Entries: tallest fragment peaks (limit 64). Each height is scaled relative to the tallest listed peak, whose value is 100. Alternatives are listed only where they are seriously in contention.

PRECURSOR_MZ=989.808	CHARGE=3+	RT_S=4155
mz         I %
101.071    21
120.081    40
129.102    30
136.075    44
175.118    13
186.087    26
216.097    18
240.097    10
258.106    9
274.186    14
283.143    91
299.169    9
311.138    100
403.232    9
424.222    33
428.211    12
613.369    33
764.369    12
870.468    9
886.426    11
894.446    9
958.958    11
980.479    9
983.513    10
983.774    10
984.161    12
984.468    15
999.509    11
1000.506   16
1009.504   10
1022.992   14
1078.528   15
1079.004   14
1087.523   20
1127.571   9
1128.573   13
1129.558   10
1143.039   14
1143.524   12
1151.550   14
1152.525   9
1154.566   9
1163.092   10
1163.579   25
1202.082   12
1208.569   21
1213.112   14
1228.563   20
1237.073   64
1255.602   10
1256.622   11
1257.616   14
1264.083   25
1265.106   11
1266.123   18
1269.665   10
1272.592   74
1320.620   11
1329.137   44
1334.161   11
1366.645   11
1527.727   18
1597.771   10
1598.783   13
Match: FYLAGNQEQEFLKYQQEQGGHQS[Dehydrated]QK
Certainty: 0.15
Runners-up: FYLAGNQEQEFLKYQQE[Dehydrated]QGGHQSQK (0.10)
Observed mass: 2966.402 Da
Assignments, taking the likeliest candidate:
- 101.071: imm. Q
- 120.081: imm. F
- 129.102: y1-H2O
- 136.075: imm. Y
- 186.087: internal QG
- 240.097: internal QE-H2O
- 258.106: internal QE
- 283.143: a2
- 311.138: b2
- 424.222: b3
- 764.369: y13^2
- 886.426: y23^3
- 894.446: y15^2
- 958.958: y16^2
- 1022.992: y17^2
- 1079.004: y18-NH3^2
- 1087.523: y18^2
- 1143.039: b19-NH3^2
- 1151.550: b19^2
- 1208.569: y20^2
- 1228.563: y21-NH3^2
- 1237.073: y21^2
- 1264.083: y22-NH3^2
- 1272.592: y22^2
- 1320.620: y23-NH3^2
- 1329.137: y23^2
- 1527.727: y13

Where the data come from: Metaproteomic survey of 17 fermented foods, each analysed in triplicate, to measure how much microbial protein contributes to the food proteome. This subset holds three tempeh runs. Experimental condition: material: tempeh; extract: SDS lysate, S-Trap tryptic peptides. Cleaved with trypsin. Instrument = Orbitrap Exploris 480; fragmentation = HCD.